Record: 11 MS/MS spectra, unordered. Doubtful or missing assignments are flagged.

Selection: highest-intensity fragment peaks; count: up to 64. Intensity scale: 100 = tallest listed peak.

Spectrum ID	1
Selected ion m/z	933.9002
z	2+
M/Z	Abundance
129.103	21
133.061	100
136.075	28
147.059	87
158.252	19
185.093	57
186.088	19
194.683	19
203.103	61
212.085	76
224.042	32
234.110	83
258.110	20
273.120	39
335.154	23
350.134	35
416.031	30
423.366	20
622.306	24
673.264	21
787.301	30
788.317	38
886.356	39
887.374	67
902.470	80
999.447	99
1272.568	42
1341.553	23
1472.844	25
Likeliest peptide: YDAANHDVISNASC[+71.0371]TTN
P(correct): 90%
Annotated peaks: y1 = 133.061; y2 = 234.110; y3 = 335.154; b3 = 350.134; b7 = 787.301; b8 = 886.356; b9 = 999.447; b13-NH3 = 1341.553; internal-DAA = 258.110; internal-SNA = 273.120; Imm-Y = 136.075

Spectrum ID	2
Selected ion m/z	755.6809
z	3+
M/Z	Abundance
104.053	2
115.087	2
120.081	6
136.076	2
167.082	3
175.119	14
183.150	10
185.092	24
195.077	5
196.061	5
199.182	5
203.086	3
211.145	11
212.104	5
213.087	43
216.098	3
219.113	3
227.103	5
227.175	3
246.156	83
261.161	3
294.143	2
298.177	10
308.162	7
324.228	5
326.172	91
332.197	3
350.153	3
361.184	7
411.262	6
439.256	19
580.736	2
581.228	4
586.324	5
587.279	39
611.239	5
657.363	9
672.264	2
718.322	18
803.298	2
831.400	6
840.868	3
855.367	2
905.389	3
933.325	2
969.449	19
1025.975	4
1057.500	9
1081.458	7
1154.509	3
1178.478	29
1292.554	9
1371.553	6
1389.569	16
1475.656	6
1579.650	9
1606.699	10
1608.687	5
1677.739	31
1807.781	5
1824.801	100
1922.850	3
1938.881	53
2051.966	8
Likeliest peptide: DPIIFAMANPNPEIMPEDAR and an aluminium ion in place of three protons (+23.958 Da), position not fixed by the fragments
P(correct): 90%
Annotated peaks: y1 = 175.119; y2 = 246.156; y3 = 361.184; y5 = 587.279; y5++ = 294.143; y6 = 718.322; y7 = 831.400; y9 = 1081.458; y11 = 1292.554; y14 = 1608.687; b2 = 213.087; b3 = 326.172; b4 = 439.256; b5 = 586.324; b6 = 657.363; y10-NH3 = 1178.478; y12-NH3 = 1389.569; y16-NH3++ = 905.389; y17-NH3 = 1922.850; b2-H2O = 195.077; b3-H2O = 308.162; a2 = 185.092; a3 = 298.177; a4 = 411.262; internal-PI-CO = 183.150; internal-II-CO = 199.182; internal-AM = 203.086; internal-PI = 211.145; internal-NP = 212.104; internal-FA = 219.113; internal-PE = 227.103; internal-II = 227.175; internal-IF = 261.161; internal-PII = 324.228; internal-IFA = 332.197; internal-FAM = 350.153; Imm-M = 104.053; Imm-F = 120.081

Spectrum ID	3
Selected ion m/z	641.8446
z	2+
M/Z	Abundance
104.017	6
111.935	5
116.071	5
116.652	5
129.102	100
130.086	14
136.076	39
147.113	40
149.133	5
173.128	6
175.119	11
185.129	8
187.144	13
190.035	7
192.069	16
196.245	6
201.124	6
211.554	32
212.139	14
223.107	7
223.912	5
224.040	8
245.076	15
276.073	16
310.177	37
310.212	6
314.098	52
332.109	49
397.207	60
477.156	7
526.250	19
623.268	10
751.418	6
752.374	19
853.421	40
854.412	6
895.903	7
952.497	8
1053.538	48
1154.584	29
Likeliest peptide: KTTVTGVE[+14.0157]MFR
P(correct): 80%
Could also be: none of these, 20%
Annotated peaks: y1 = 175.119; y6 = 752.374; y7 = 853.421; y8 = 952.497; y9 = 1053.538; y10 = 1154.584; b2-H2O = 212.139

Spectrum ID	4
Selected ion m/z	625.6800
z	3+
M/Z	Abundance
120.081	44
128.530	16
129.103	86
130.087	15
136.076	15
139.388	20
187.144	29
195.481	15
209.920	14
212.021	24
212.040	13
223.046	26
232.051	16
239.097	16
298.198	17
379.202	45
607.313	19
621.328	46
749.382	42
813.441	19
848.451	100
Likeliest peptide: AKKDELQTIVQE[+14.0157]LSMK
P(correct): 30%
Could also be: none of these, 70%
Annotated peaks: y5 = 621.328; y6 = 749.382; y7 = 848.451; b7 = 813.441; y1-H2O = 129.103; y1-NH3 = 130.087

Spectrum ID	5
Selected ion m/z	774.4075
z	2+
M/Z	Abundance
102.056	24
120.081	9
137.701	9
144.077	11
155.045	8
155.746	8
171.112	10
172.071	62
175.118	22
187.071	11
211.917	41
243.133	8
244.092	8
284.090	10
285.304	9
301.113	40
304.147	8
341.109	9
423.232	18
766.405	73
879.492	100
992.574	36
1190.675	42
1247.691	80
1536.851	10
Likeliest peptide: NGEGPTLIETLTFR
P(correct): 99%
Explained intensity: 86%
Annotated peaks: y1 = 175.118; y3 = 423.232; y6 = 766.405; y7 = 879.492; y8 = 992.574; y10 = 1190.675; y11 = 1247.691; b2 = 172.071; b3 = 301.113; b2-NH3 = 155.045; b3-NH3 = 284.090; b4-NH3 = 341.109; a2 = 144.077; internal-GE = 187.071; internal-IE = 243.133; internal-GEG = 244.092; Imm-E = 102.056; Imm-F = 120.081

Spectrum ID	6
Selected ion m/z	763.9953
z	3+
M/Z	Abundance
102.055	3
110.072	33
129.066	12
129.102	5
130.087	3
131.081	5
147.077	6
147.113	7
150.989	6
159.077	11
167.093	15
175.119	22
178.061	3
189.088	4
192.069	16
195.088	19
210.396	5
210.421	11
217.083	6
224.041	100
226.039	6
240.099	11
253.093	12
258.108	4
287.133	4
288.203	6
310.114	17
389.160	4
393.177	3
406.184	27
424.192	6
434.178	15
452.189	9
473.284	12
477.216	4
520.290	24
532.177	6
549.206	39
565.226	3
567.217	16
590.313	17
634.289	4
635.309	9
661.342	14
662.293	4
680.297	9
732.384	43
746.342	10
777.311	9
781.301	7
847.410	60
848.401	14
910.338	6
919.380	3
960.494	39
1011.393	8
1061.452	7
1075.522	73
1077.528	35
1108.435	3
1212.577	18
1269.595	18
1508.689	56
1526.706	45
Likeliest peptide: TGAGMMDC[+71.0371]KKALTETDGDMDK with an M+1 precursor
P(correct): 75%
Could also be: none of these, 25%
Annotated peaks: y1 = 147.113; y3 = 393.177; y5 = 565.226; y7 = 781.301; y8 = 910.338; y9 = 1011.393; b2 = 159.077; b4 = 287.133; b6 = 549.206; b14 = 1508.689; y1-H2O = 129.102; y1-NH3 = 130.087; b14-NH3++ = 746.342; a2 = 131.081; Imm-E = 102.055

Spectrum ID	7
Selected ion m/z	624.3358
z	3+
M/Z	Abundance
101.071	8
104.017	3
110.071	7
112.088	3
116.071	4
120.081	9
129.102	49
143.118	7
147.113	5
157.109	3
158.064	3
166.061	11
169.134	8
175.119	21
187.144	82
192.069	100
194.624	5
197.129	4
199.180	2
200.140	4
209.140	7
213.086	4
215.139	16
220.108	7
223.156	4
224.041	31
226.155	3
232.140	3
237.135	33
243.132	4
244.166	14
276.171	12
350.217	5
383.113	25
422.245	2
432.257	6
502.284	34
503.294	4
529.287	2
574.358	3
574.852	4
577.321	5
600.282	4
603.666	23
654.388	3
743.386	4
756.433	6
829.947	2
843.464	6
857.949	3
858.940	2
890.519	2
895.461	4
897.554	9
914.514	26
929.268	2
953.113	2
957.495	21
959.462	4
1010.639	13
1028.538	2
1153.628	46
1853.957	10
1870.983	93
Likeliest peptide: RMLQE[+14.0157]AVDALIDNGRR
P(correct): 85%
Could also be: none of these, 15%
Explained intensity: 25%
Annotated peaks: y1 = 175.119; y3++ = 194.624; y4 = 502.284; y7++ = 422.245; y8 = 914.514; y15++ = 857.949; b4 = 529.287; b6 = 743.386; y1-H2O = 157.109; y4-NH3++ = 243.132; y5-NH3 = 600.282; p = 1870.983; Imm-Q = 101.071; Imm-R-NH3 = 112.088

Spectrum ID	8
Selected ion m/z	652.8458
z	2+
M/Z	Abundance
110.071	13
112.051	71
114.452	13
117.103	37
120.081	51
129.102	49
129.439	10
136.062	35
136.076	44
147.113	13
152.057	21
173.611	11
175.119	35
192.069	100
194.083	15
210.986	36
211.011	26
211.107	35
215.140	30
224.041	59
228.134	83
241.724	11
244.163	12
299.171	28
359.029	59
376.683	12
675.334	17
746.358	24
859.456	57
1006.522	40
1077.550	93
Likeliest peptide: no reliable match

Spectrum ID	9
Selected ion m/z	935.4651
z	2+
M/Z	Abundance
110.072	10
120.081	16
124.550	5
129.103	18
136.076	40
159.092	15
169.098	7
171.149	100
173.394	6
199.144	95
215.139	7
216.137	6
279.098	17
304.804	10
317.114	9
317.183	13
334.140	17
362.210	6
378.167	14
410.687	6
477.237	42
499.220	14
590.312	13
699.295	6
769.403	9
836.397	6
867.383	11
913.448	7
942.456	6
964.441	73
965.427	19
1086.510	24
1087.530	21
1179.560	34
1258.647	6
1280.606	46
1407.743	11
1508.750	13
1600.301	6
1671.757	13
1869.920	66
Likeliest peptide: VVYDITSKPPATIEWE with a sodium ion in place of a proton (+21.982 Da); the site is not settled
P(correct): 90%
Annotated peaks: y2 = 334.140; y5 = 699.295; y7 = 867.383; y8 = 964.441; y10 = 1179.560; y11 = 1280.606; y13 = 1508.750; y14 = 1671.757; y14++ = 836.397; b2 = 199.144; b3 = 362.210; b4 = 477.237; b5 = 590.312; a2 = 171.149; p = 1869.920; internal-PA = 169.098; internal-IT = 215.139; internal-YD = 279.098; internal-TSK = 317.183; internal-VYD = 378.167; Imm-Y = 136.076; Imm-W = 159.092

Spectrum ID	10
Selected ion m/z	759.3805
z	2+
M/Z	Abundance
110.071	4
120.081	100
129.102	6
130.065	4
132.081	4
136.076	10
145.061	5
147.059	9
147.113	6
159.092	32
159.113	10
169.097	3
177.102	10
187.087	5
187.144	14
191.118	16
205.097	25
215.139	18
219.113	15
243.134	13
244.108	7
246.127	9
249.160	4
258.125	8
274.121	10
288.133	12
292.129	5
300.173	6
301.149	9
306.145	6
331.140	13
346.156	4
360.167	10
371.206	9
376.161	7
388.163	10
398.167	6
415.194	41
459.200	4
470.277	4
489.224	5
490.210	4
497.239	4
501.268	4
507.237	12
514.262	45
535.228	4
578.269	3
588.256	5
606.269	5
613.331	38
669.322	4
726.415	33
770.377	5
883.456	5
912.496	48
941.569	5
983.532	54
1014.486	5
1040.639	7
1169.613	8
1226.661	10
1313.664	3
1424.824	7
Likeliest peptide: FGSGWAWLVVNN[-17.0265]GK
P(correct): 50%
Could also be: FGSGWAWLVVN[-17.0265]NGK, 15%; none of these, 35%
Too few site-determining ions to place the modification firmly.
Annotated peaks (top candidate): y1 = 147.113; y3 = 301.149; y4 = 415.194; y5 = 514.262; y6 = 613.331; y7 = 726.415; y8 = 912.496; y9 = 983.532; y10 = 1169.613; y12 = 1313.664; b2 = 205.097; b3 = 292.129; b5 = 535.228; b6 = 606.269; y1-H2O = 129.102; y4-NH3 = 398.167; y5-NH3 = 497.239; b2-H2O = 187.087; b3-H2O = 274.121; b4-H2O = 331.140; b6-H2O = 588.256; a2 = 177.102; a5 = 507.237; a6 = 578.269; internal-GS = 145.061; internal-GW = 244.108; internal-WA = 258.125; internal-WL = 300.173; internal-AWL = 371.206; internal-GSGW = 388.163; internal-AWLV = 470.277; Imm-F = 120.081; Imm-W = 159.092

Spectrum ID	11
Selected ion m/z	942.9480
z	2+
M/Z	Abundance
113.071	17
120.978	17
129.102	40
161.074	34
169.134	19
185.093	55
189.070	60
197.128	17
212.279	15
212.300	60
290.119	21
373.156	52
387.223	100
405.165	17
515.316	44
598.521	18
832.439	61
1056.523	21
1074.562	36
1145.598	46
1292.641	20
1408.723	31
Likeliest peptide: GMTTSDFAEITTDKPE[+14.0157]K
P(correct): 40%
Could also be: none of these, 60%
Annotated peaks: y3 = 387.223; y4 = 515.316; y7 = 832.439; y9 = 1074.562; y10 = 1145.598; b2 = 189.070; b3 = 290.119; y1-H2O = 129.102; b4-H2O = 373.156; a2 = 161.074

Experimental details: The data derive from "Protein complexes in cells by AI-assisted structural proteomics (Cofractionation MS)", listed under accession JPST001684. The specimen is from Bacillus subtilis subsp. subtilis str. 168. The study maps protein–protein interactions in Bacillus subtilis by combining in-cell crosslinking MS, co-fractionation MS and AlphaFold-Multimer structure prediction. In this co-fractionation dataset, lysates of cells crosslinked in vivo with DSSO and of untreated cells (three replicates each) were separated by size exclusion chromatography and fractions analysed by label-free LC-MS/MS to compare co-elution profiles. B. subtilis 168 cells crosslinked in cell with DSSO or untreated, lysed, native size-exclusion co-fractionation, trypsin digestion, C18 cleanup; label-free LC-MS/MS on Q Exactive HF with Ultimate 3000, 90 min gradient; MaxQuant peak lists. The digestion used trypsin.